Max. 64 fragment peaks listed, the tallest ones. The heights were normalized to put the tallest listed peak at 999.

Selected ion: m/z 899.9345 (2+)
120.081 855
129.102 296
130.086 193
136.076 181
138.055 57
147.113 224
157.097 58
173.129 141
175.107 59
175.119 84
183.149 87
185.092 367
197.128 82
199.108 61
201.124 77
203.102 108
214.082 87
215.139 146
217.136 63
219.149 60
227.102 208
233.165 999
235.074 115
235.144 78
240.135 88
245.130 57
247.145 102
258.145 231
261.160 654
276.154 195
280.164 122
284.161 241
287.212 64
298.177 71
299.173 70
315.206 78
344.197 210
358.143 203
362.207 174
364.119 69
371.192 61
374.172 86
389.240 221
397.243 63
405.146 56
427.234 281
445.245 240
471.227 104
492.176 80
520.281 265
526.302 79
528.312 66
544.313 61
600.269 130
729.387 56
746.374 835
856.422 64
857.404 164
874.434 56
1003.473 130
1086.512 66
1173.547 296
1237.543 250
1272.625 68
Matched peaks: 147.11 y1 +K | 276.15 y2 +E | 389.24 y3 +L | 520.28 y4 +M | 746.37 y6 +PE | 874.43 y7 +Q | 1003.47 y8 +E | 1237.54 y10 +SM[Oxidation] | 261.16 b2 +FL | 362.21 b3 +T | 129.10 y1-H2O | 130.09 y1-NH3 | 258.15 y2-H2O | 856.42 y7-H2O | 857.40 y7-NH3 | 1086.51 y9-CH4SO | 1173.55 y10-CH4SO | 344.20 b3-H2O | 445.25 b4-H2O | 544.31 b5-H2O | 233.17 a2 | 173.13 int(TV-CO) | 175.11 int(TT-CO) | 185.09 int(TT-H2O) | 197.13 int(LT-H2O) | 199.11 int(PE-CO) | 201.12 int(TV) | 203.10 int(TT) | 215.14 int(LT) | 217.14 int(ML-CO) | 227.10 int(PE) | 235.07 int(SM[Oxidation]) | 245.13 int(ML) | 358.14 int(PEM) | 364.12 int(SM[Oxidation]E) | 374.17 int(EML) | 405.15 int(M[Oxidation]EQ) | 471.23 int(PEML) | 492.18 int(SM[Oxidation]EQ) | 600.27 int(PEMLE) | 120.08 immonium F
Call: FLTTVSM[Oxidation]EQPEMLEK
Assignment confidence: 0.99
Formula: C78H127N17O27S2; Calculated monoisotopic mass: 1797.8529 Da; Error: +0.9 ppm; Matched intensity: 80%; Bonds covered: 10 of 14; Source protein: Glutathione S-transferase kappa 1 (Gstk1, Q9DCM2)

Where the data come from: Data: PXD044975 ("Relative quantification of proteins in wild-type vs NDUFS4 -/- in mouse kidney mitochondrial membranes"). The sample derives from Mus musculus. Conditions of this sample: material: kidney mitochondrial membranes; genotype: wild type; health: healthy; time: age 4-5 weeks. Protease for the digest: trypsin. Spectra from Q Exactive HF, fragmentation method HCD.